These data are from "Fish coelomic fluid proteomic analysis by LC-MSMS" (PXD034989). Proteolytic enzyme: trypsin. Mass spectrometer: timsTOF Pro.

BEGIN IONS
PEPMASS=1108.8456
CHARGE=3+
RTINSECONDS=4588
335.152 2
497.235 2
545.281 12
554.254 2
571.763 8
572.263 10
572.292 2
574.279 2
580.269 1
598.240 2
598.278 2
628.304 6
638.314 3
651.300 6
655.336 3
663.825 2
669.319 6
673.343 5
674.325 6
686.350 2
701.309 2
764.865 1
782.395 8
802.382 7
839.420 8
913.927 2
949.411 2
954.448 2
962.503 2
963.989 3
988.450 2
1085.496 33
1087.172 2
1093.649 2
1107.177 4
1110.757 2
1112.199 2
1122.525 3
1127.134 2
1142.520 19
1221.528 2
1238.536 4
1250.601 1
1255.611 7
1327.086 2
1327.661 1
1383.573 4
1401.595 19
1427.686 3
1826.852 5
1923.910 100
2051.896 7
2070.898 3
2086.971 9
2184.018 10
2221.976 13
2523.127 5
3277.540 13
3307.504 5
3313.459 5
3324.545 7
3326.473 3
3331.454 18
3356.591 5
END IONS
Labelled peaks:
mz,ion
335.152,y2
545.281,y4
674.325,y5
988.450,y8
1085.496,y9
1142.520,y10
571.763,y10²⁺
1255.611,y11
628.304,y11²⁺
663.825,y12²⁺
1427.686,y13
764.865,y14²⁺
1826.852,y17
913.927,y17²⁺
1923.910,y18
2086.971,y19
574.279,b6
673.343,b7
802.382,b8
1238.536,b11
1401.595,b12
2523.127,b24
655.336,b7-H2O
1383.573,b12-H2O
2051.896,b19-H2O
2221.976,b21-H2O
497.235,PPSNT internal
572.263,PSNTTA internal
598.278,PPSNTT internal
Plausible peptides:
* STGLQSVEC[+57.0215]EFYPPSNTTALGPGEQEPIC[+57.0215]R (prob. 0.99)
Modified residues: carbamidomethylation on C9 and carbamidomethylation on C29
Molecular formula: C141H218N38O51S2
Precursor error: +2.3 ppm
Share of listed intensity explained: 68%
From protein: Alpha-2-HS-glycoprotein-like (LOC116058870, A0A8D0AE30)
Precursor neutral mass: 3323.515 Da
Order taken from the database: S1-S6, C9-F11, P14-N16, G23-E24, P27-I28, C29-R30